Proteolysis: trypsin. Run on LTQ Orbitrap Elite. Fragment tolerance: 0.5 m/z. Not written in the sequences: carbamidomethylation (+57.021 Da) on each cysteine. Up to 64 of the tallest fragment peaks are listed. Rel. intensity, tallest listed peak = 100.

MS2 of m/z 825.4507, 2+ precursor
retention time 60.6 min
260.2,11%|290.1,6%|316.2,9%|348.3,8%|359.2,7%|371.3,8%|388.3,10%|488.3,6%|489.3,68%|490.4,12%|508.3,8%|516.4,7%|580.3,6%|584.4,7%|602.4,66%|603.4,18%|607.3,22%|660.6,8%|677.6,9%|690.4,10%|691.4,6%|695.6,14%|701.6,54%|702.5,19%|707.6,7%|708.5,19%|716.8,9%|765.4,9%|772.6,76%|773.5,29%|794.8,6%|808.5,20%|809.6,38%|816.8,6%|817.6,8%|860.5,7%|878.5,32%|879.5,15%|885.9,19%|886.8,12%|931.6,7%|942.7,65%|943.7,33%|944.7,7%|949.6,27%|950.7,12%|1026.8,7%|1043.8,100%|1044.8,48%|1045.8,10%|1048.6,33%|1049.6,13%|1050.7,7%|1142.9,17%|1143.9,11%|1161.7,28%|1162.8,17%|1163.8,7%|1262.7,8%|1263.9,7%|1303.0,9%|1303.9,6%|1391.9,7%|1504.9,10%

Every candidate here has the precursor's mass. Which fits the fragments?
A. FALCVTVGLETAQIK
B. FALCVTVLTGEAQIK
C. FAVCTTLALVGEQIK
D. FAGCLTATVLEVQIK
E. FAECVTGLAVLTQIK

Answer: E (FAECVTGLAVLTQIK). b and y ions with a match: 5 for A, 5 for B, 4 for C, 5 for D and 22 for E.

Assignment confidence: near certain
Peak identities: y2 (260.2); b3 (348.3); y3-NH3 (371.3); y3 (388.3); y4 (489.3); y4 13C (490.4); b4 (508.3); y5 (602.4); y5 13C (603.4); b5 (607.3); b6-H2O (690.4); y6 (701.6); y6 13C (702.5); y13-H2O²⁺ (707.6); b6 (708.5); y13²⁺ (716.8); b7 (765.4); y7 (772.6); y7 13C (773.5); p-H2O²⁺ (816.8); b8-H2O (860.5); b8 (878.5); b8 13C (879.5); y8 (885.9); y8 13C (886.8); b9-H2O (931.6); y9 (942.7); y9 13C (943.7); b9 (949.6); b9 13C (950.7); y10-NH3 (1026.8); y10 (1043.8); y10 13C (1044.8); b10 (1048.6); b10 13C (1049.6); y11 (1142.9); y11 13C (1143.9); b11 (1161.7); b11 13C (1162.8); b12 (1262.7); b12 13C (1263.9); y12 (1303.0); y12 13C (1303.9)